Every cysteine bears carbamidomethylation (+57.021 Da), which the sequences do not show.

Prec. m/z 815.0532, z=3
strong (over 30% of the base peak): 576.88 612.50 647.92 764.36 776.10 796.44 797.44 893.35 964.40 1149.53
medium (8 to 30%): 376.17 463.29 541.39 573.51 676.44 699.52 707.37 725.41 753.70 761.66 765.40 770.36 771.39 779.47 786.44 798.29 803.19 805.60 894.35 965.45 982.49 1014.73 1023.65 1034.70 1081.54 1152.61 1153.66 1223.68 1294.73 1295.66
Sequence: LAAAAGQAAAGEVAAAGQAEGDESGGSR
ID confidence: secure
Modifications: none
Chemical formula: C97H159N33O41
Calculated mass: 2442.1371 Da
Matched intensity: 76%
Bond coverage: 15 of 27
Species: Chlamydomonas reinhardtii
Interpreted peaks:
| m/z | ion |
|---|---|
| 376.17 | y4 |
| 463.29 | y5 |
| 541.39 | b13++ |
| 576.88 | b14++ |
| 612.50 | b15++ |
| 647.92 | b16++ |
| 676.44 | b17++ |
| 707.37 | y7 |
| 725.41 | b9 |
| 764.36 | y8 |
| 765.40 | y8 isotope |
| 776.10 | b19++ |
| 779.47 | b10-NH3 |
| 796.44 | b10 |
| 893.35 | y9 |
| 894.35 | y9 isotope |
| 964.40 | y10 |
| 965.45 | y10 isotope |
| 982.49 | b12 |
| 1014.73 | y23-H2O++ |
| 1023.65 | y23++ |
| 1034.70 | b24++ |
| 1081.54 | b13 |
| 1149.53 | y12 |
| 1152.61 | b14 |
| 1153.66 | b14 isotope |
| 1223.68 | b15 |
| 1294.73 | b16 |
| 1295.66 | b16 isotope |

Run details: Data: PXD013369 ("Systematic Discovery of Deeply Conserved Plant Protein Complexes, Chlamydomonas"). The material is from Chlamydomonas reinhardtii. Recorded for this sample: run type: fraction series; material: whole cells; fraction: 50. Digestion protease: trypsin. The peptide ions were fragmented by CID. Fragment m/z values are accurate only to about 0.5.